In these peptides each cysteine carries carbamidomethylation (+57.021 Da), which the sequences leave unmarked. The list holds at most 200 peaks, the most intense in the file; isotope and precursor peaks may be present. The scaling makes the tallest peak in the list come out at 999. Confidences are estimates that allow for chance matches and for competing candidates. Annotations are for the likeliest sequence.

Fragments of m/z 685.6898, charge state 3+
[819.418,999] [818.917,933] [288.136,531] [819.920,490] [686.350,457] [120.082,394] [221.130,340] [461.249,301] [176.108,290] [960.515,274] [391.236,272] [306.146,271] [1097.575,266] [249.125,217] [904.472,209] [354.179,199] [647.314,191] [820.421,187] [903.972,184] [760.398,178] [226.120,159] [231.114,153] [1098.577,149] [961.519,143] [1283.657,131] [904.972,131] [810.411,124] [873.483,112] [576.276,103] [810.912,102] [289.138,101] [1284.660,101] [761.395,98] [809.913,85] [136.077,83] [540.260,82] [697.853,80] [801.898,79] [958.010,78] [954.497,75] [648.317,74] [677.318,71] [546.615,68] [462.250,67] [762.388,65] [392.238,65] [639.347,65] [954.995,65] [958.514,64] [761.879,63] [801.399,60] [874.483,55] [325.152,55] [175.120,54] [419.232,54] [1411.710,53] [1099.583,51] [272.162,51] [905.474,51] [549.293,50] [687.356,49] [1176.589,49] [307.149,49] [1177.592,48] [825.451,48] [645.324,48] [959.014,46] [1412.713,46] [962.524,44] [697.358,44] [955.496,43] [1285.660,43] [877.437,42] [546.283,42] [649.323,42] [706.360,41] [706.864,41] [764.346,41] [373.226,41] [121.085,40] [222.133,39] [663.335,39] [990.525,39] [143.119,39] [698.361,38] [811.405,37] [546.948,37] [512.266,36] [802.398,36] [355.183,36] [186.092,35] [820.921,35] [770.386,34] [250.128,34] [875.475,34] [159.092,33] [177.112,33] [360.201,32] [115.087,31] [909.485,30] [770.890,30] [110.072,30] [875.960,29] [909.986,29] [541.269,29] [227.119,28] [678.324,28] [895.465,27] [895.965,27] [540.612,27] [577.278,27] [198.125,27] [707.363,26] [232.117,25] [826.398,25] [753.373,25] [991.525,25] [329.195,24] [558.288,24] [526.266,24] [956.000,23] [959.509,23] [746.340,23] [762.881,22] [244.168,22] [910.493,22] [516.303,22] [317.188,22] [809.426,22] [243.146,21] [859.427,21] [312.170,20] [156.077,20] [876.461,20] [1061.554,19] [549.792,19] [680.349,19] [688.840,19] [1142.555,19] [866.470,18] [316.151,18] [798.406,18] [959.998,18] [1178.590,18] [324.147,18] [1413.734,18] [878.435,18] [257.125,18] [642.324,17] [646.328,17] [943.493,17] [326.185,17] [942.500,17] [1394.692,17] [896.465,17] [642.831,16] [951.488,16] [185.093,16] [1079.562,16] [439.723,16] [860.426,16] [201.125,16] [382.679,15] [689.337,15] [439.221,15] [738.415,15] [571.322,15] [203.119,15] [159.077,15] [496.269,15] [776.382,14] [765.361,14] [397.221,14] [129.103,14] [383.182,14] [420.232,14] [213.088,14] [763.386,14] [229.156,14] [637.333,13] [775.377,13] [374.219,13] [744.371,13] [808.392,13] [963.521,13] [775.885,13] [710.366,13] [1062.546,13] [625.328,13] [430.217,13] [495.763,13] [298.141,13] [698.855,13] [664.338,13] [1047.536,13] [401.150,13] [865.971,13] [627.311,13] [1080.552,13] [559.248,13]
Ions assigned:
819.418: y14++ iso1
818.917: y14++
288.136: b3-H2O
819.920: y14++ iso2
120.082: imm. F
221.130: a2
461.249: y4
960.515: y9
391.236: a4
306.146: b3
1097.575: y10
249.125: b2
904.472: y16++ iso1
354.179: int PQQ
647.314: y6
820.421: y14++ iso3
903.972: y16++
760.398: y7
226.120: int PQ
231.114: b2-H2O
1098.577: y10 iso1
961.519: y9 iso1
1283.657: y11
904.972: y16++ iso2
810.411: y14-NH3++
873.483: y8
576.276: y5
810.912: y14-NH3++ iso1
289.138: b3-H2O iso1
1284.660: y11 iso1
761.395: y7 iso1
809.913: y14-H2O++
540.260: int PQQW
697.853: y12-NH3++
954.497: y17++
648.317: y6 iso1
677.318: int PQQWH
462.250: y4 iso1
392.238: a4 iso1
954.995: y17++ iso1
761.879: y13-NH3++
874.483: y8 iso1
175.120: y1
419.232: b4
1411.710: y12
1099.583: y10 iso2
272.162: int TGL
905.474: y16++ iso3
549.293: y10++
307.149: b3 iso1
1412.713: y12 iso1
962.524: y9 iso2
697.358: y12-H2O++
955.496: y17++ iso2
1285.660: y11 iso2
649.323: y6 iso2
706.360: y12++
706.864: y12++ iso1
764.346: int PQQWHS
121.085: imm. F iso1
222.133: a2 iso1
355.183: int PQQ iso1
770.386: y13++
250.128: b2 iso1
159.092: imm. W
360.201: y3
770.890: y13++ iso1
110.072: imm. H
678.324: int PQQWH iso1
895.465: y16-NH3++
895.965: y16-NH3++ iso1
577.278: y5 iso1
198.125: int PQ-CO
707.363: y12++ iso2
232.117: b2-H2O iso1
956.000: y17++ iso3
549.792: y10++ iso1
324.147: int WH
257.125: int QQ
943.493: y9-NH3
942.500: y9-H2O
1394.692: y12-NH3
896.465: y16-NH3++ iso2
1079.562: y10-H2O
201.125: int SL
159.077: int TG
420.232: b4 iso1
963.521: y9 iso3
627.311: b6-NH3
1080.552: y10-NH3
559.248: y5-NH3
Peptide: FTGLPQQWHSLLADTANR - 99%
PTMs: none; Error: +6.9 ppm; Intensity explained: 74%; Cleavages seen: 16 of 17; Protein's organism: Homo sapiens; Order not shown by the fragments: A16-N17

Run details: Organism of origin: Homo sapiens. Enzyme used for proteolysis: trypsin. Fragmentation was done with HCD.